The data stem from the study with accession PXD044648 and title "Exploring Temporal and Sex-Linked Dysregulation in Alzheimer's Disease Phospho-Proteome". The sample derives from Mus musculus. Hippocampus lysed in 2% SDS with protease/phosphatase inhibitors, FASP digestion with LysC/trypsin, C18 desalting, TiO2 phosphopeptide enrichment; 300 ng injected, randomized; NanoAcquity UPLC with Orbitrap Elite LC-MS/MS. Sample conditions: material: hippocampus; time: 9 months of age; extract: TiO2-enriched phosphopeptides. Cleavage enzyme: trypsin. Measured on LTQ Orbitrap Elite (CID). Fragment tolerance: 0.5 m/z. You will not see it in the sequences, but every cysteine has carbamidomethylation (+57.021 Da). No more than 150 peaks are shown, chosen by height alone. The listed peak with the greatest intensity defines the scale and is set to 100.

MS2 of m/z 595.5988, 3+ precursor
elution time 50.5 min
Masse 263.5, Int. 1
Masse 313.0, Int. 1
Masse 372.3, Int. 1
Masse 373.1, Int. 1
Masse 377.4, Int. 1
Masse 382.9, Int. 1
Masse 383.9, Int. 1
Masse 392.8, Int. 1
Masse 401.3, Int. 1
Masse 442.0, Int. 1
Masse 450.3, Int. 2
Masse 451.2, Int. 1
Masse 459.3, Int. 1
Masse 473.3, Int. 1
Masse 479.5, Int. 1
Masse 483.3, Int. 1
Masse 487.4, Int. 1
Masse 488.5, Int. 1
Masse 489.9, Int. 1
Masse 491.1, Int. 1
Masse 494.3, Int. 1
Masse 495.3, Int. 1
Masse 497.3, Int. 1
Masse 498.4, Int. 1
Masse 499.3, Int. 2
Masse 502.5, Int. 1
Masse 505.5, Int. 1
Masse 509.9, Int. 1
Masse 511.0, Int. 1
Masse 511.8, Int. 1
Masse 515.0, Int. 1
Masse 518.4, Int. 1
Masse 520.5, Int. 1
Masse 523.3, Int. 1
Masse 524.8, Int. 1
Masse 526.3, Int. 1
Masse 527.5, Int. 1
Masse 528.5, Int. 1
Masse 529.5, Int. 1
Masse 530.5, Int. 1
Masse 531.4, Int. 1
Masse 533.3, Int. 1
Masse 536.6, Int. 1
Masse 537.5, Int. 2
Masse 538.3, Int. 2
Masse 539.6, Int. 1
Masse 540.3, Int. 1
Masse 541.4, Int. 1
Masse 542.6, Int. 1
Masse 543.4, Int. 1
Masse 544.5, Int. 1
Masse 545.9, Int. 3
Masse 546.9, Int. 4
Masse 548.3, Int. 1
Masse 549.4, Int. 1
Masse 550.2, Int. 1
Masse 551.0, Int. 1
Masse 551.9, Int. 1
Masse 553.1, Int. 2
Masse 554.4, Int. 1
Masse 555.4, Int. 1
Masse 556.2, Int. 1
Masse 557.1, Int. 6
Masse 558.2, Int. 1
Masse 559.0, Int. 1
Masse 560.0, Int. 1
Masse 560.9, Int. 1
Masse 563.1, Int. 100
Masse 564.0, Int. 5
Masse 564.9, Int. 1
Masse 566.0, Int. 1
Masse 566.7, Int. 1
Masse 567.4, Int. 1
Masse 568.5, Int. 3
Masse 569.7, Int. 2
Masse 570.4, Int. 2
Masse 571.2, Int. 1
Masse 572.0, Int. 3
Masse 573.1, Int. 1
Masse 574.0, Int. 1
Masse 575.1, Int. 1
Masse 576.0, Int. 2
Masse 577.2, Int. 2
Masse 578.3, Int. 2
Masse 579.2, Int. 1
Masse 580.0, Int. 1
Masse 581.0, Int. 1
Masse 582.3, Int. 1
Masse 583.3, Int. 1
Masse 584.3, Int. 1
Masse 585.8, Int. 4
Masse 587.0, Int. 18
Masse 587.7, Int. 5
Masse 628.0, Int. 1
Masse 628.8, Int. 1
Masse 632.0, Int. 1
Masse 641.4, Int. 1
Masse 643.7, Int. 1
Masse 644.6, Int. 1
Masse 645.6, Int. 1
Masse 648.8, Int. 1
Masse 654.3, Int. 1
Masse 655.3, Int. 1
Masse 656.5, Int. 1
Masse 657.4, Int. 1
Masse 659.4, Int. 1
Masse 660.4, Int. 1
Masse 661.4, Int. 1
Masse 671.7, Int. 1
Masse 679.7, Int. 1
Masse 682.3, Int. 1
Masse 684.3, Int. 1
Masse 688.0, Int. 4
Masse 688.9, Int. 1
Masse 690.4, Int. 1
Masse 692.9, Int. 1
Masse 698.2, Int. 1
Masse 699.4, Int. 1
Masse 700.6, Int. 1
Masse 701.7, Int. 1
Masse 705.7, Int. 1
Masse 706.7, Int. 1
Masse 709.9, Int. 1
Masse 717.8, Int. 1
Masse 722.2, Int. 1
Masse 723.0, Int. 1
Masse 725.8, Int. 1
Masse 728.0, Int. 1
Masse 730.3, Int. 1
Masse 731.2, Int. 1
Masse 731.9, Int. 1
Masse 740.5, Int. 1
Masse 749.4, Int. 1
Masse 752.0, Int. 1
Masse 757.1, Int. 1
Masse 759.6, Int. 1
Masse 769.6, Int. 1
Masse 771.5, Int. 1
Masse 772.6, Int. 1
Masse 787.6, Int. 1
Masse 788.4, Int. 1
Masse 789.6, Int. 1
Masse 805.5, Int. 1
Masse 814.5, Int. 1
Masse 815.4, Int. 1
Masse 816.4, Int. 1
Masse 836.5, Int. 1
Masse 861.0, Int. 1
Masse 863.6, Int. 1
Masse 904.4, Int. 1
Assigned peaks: y(11) 2+ (688.0), precursor-H3PO4 3+ (563.1)
Leading candidate: RSS(+79.97)GREEDEEELLR
P(correct): 0.55
Other candidates: RS(+79.97)SGREEDEEELLR, 0.45
The peaks do not settle the modification site.
Protein: Actin-binding LIM protein 1 (Ablim1, Q8K4G5) | Taxon: Mus musculus | Observed mass: 1783.775 Da